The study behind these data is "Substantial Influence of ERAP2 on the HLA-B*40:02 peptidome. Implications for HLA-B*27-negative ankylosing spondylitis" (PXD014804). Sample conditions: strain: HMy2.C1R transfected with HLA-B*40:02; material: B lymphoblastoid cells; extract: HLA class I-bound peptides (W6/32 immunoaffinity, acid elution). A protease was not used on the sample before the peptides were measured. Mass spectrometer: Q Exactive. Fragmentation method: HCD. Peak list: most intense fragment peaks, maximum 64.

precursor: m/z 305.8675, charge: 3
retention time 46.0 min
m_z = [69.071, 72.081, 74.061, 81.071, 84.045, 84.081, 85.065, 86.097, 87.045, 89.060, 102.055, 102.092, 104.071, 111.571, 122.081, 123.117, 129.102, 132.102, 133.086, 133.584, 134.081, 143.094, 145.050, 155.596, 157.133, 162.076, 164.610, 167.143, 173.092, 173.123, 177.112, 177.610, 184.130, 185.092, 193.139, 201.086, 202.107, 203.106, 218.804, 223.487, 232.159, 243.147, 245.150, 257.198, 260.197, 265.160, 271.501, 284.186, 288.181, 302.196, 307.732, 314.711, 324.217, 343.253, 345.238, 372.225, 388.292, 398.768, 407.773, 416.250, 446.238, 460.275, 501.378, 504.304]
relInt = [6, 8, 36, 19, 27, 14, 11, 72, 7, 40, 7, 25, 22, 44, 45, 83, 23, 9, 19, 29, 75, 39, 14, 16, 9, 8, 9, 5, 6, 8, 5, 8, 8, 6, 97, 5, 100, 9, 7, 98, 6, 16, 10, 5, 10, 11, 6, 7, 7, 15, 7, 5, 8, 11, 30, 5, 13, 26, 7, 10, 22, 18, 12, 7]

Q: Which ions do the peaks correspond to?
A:
132.102	y1+ +L
260.197	y2+ +K
388.292	y3+ +K
501.378	y4+ +I
307.732	y5++ +L
343.253	y6++ +A
407.773	y7++ +E
398.768	y7-H2O++
74.061	a1+
203.106	a2+
84.045	E-H2O immonium
84.081	K-NH3 immonium
86.097	L/I immonium
102.055	E immonium

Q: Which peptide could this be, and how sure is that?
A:
#1 TEALIKKL, 0.99

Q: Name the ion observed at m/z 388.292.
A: m/z 388.292 = y3+; the last 3 residues (KKL), charge 1+.

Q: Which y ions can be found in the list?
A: y1, y2, y3, y4, y5, y6 and y7.

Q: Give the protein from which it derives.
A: Centriolin (CNTRL, Q7Z7A1), residues 84 to 91.

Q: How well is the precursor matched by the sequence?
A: The computed m/z is 305.8673; the error is therefore +0.7 ppm.